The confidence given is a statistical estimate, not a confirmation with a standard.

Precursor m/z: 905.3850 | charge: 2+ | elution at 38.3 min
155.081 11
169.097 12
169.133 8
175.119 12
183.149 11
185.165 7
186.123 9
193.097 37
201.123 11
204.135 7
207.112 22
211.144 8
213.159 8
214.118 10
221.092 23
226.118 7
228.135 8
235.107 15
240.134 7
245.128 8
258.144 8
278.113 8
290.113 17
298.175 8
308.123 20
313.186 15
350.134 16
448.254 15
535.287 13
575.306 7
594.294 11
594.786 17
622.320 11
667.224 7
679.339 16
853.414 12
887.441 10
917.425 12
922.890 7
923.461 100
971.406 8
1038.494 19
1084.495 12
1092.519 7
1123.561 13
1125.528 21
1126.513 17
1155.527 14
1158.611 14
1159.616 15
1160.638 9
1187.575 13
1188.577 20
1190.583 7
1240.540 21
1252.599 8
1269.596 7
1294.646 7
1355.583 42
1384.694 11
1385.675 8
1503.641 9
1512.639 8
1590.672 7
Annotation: 448.254: y4, 535.287: y5 +S, 622.320: y6 +S, 679.339: y7 +G, 923.461: y9 +PF, 1038.494: y10 +D, 1125.528: y11 +S, 1240.540: y12 +D, 1355.583: y13 +D, 221.092: b2 +GY, 308.123: b3 +S, 290.113: b3-H2O, 667.224: b6-H2O, 193.097: a2, 155.081: int(GP), 207.112: int(SF-CO), 235.107: int(SF), 245.128: int(PF), 350.134: int(SFD)
Top candidate: GYSFDDSDPFGSSGPFK [0.99]
PTMs: none | Monoisotopic mass: 1808.7530 Da | Error: +1.4 ppm | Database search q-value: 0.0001 | Residues the ladder does not order: G1-Y2, P9-F10, G14-K17

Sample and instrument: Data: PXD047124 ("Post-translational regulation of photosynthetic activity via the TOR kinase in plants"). Organism: Nicotiana benthamiana. Conditions of this sample: material: leaf; treatment: biotin labelling; extract: streptavidin enrichment of biotinylated proteins. Digestion was done with trypsin. The measurements used Q Exactive as the mass spectrometer and HCD for fragmentation.